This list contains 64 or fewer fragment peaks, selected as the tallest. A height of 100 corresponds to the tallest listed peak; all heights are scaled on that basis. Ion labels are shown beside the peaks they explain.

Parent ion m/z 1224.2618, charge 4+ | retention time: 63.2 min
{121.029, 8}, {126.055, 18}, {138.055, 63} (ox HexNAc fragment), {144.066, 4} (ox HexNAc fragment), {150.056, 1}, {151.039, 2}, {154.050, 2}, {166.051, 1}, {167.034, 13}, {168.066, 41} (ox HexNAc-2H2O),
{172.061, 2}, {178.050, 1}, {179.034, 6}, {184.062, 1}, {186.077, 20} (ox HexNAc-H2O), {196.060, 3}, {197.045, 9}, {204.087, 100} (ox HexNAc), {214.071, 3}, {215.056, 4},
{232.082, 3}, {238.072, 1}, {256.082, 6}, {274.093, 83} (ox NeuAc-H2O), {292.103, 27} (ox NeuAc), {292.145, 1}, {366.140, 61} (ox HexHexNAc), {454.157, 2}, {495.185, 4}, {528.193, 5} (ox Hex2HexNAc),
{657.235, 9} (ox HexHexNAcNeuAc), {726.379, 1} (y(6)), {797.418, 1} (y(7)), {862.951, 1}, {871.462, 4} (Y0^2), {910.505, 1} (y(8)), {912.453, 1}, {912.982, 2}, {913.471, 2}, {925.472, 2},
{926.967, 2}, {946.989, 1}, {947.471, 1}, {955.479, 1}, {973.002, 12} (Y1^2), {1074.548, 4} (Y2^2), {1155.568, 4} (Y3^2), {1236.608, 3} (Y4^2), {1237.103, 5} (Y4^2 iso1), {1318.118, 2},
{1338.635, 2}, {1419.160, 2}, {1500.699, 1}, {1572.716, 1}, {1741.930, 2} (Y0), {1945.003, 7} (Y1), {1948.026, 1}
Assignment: GLGFN(+3152.10)LTELAEAEIHK
Probability correct: 90%
Chemical formula: C198H317N29O112
Theoretical neutral mass: 4893.0001 Da
Matched intensity: 80%
Bond coverage: 3 of 15
Protein match: Alpha-1-antiproteinase (SERPINA1, P34955)
Residues: 101-116
Observed mass: 4893.018 Da
Order not fixed by the main ion series: G1-E8, E11-K16

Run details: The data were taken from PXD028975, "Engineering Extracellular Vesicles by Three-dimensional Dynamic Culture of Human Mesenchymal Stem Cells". In terms of species, the sample is from Homo sapiens. Recorded for this sample: strain: primary bone marrow mesenchymal stem cells; material: extracellular vesicles from conditioned medium; treatment: 3D dynamic aggregate culture; medium: alpha-MEM with 10% EV-depleted fetal bovine serum; extract: PEG precipitation, S-trap digest, high pH reversed-phase fractionation. The enzyme used for digestion was trypsin. Recorded on Q Exactive HF.